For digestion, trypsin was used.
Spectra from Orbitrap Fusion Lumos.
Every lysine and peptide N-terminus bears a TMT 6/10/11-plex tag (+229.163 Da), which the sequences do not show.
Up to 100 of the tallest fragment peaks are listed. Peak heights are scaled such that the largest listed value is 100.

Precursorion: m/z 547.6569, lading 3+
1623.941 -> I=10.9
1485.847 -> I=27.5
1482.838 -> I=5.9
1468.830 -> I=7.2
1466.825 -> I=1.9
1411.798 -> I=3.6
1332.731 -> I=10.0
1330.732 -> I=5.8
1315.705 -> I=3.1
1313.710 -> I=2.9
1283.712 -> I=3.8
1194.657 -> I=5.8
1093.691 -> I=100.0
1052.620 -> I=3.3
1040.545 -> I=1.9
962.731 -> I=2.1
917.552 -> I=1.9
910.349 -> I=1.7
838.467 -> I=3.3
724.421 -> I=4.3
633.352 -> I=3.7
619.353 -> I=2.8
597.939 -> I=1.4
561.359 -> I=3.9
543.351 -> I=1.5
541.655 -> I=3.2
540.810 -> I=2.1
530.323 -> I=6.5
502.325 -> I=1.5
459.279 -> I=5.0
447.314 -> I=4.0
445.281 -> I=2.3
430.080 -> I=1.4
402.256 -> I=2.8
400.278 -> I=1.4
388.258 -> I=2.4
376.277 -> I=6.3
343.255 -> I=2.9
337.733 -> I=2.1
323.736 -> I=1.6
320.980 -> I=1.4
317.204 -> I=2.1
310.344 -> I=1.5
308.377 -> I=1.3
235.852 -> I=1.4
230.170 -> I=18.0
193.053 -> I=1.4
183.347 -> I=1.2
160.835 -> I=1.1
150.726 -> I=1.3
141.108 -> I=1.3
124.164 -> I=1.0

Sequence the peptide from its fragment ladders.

Precursor m/z = 547.6569, charge = 3+, neutral mass = 1639.949 Da.

Here is the y series, read from the C-terminus and starting from water plus a proton (19.018):
y1 376.277: +357.259 = K(+229.16)
y2 447.314: +71.037 = A
y3 561.359: +114.045 = N
y4 724.421: +163.062 = Y
y5 838.467: +114.046 = N
Gap from the last y ion to MH+: 802.49 = a gap, not read here

b ions: N-terminus first, starting mass one proton (1.007):
b1 317.204: +316.197 = S with the terminal +229.16
b? 917.552: +600.348 = a gap, not read here
b? 1194.657: +277.105 = possibly N + Y (order not shown)
Last b -> MH+ - H2O (whole peptide): 428.29 = possibly A + K(+229.16) (order not shown)

Across the two ladders, b 317.204 to the complement of y 838.467: 486.29 = possibly E + K(+229.16) (order not shown)

Result: S{486.29}NYNAK, incomplete where a mass is shown.

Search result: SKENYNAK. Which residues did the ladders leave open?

The gap of 486.29 is K(+229.16)E, calculated 486.300.
Peptide mass: 1639.950 Da (calculated).

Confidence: 99%
Fragment matches: whole tag at 230.170; b1 at 317.204; b2^2 at 337.733; y1 at 376.277; b3^2 at 402.256; y2 at 447.314; b4^2 at 459.279; b5^2 at 540.810; prec-18^3 at 541.655; y3-18 at 543.351; y3 at 561.359; b7^2 at 633.352; y4 at 724.421; y5 at 838.467; b4 at 917.552; b6 at 1194.657